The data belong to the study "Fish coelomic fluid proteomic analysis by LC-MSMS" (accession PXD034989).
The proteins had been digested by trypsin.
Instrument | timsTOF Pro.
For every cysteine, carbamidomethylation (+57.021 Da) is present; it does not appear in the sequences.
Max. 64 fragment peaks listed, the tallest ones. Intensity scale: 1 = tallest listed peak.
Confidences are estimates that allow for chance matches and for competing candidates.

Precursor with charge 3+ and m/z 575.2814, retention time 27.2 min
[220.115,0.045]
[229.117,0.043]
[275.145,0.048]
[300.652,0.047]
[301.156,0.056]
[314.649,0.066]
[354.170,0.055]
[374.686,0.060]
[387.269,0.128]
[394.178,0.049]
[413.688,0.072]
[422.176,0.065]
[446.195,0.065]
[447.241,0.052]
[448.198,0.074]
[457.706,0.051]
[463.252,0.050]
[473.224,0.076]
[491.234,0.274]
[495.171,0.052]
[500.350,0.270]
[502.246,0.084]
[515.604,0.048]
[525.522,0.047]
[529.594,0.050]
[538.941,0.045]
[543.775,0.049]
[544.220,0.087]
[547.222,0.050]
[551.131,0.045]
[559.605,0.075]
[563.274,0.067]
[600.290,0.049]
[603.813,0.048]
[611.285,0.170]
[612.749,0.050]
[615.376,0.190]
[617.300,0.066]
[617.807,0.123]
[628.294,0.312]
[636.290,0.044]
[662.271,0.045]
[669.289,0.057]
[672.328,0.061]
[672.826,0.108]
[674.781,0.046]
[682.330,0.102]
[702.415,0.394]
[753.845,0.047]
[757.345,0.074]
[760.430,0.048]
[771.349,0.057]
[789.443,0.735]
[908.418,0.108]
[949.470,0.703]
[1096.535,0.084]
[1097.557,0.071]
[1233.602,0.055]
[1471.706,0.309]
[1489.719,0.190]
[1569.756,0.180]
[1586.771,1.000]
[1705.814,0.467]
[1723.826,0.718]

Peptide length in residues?
Residue count: 14.

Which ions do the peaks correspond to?
387.269 y3, 500.350 y4, 615.376 y5, 702.415 y6, 789.443 y7, 949.470 y8, 1096.535 y9, 1233.602 y10, 617.300 y10²⁺, 1489.719 y12, 1586.771 y13, 529.594 y13³⁺, 491.234 b4, 628.294 b5, 314.649 b5²⁺, 612.749 b10²⁺, 669.289 b11²⁺, 672.328 y11-H2O²⁺, 672.826 y11-NH3²⁺, 1471.706 y12-H2O, 1569.756 y13-NH3, 473.224 b4-H2O, 757.345 b6-H2O, 1723.826 precursor, 229.117 int. DI

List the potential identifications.
HPQQHFCSSDIVIR [confident, 99%]